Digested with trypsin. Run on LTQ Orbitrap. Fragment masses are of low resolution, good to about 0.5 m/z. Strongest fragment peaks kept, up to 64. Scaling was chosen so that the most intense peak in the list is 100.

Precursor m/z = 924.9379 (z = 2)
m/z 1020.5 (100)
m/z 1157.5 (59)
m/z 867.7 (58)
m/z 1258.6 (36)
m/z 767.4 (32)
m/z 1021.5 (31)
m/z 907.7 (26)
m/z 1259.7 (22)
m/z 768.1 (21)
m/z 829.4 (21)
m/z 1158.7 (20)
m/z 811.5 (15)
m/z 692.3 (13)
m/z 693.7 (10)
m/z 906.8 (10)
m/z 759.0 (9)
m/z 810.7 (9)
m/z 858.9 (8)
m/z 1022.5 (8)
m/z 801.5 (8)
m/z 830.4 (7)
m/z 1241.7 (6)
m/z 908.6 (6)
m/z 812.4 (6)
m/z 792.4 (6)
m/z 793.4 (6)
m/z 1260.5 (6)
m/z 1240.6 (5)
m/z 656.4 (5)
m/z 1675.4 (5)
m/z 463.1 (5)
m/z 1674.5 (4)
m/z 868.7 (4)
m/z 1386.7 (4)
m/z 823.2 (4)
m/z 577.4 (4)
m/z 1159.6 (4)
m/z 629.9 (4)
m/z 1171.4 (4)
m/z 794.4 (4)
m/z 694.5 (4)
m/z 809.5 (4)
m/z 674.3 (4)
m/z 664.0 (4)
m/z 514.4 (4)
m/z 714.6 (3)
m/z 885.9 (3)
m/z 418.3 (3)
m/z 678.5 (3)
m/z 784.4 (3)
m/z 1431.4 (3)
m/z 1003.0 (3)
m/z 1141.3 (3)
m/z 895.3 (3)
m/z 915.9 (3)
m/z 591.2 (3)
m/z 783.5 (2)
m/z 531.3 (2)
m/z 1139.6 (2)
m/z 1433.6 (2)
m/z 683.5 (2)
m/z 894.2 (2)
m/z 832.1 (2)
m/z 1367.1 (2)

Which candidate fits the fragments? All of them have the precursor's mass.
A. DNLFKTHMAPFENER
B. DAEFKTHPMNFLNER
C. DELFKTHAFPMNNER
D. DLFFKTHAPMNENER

Candidate B, DAEFKTHPMNFLNER. Series b and y, matched ions: 6 for A, 20 for B, 5 for C and 7 for D.

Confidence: very high, 99%
Identified fragments:
y8	1020.5
y9	1157.5
y14²⁺	867.7
y10	1258.6
y12²⁺	767.4
y8 iso1	1021.5
y10 iso1	1259.7
b7	829.4
y9 iso1	1158.7
b7-H2O	811.5
b6	692.3
y11²⁺	693.7
a7	801.5
b7 iso1	830.4
y10-NH3	1241.7
y6	792.4
y10-H2O	1240.6
b4	463.1
y11	1386.7
y10²⁺	629.9
b10	1171.4
b6-H2O	674.3
y3	418.3
y5	678.5
precursor-H2O²⁺	915.9
b5	591.2
y4	531.3
y9-H2O	1139.6